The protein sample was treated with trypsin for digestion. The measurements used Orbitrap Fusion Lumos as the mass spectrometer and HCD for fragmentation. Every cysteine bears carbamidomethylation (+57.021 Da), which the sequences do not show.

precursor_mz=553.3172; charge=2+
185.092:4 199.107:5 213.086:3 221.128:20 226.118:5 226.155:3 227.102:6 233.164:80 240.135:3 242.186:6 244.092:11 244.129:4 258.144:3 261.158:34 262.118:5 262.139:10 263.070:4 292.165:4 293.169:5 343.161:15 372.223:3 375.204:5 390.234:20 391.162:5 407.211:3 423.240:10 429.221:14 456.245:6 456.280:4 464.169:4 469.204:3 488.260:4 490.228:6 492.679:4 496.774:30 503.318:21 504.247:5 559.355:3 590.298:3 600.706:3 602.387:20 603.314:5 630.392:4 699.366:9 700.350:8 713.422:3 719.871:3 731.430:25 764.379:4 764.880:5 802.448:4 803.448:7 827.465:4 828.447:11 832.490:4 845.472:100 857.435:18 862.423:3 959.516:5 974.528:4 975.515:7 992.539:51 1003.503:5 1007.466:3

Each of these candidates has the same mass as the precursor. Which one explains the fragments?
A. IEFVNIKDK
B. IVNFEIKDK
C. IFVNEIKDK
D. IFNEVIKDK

Answer: D

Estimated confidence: 99%
Labelled peaks: 233.164 a2; 242.186 internal IK; 244.092 internal NE; 244.129 y2-18; 261.158 b2; 262.118 internal FN; 262.139 y2; 343.161 internal NEV; 372.223 y3-18; 375.204 b3; 390.234 y3; 391.162 internal FNE; 423.240 y7^2; 456.245 internal NEVI; 456.280 internal VIKD; 488.260 y8-17^2; 490.228 internal FNEV; 496.774 y8^2; 503.318 y4; 504.247 b4; 602.387 y5; 603.314 b5; 699.366 b6-17; 713.422 y6-18; 731.430 y6; 827.465 b7-17; 828.447 y7-17; 845.472 y7; 959.516 b8; 974.528 y8-18; 975.515 y8-17; 992.539 y8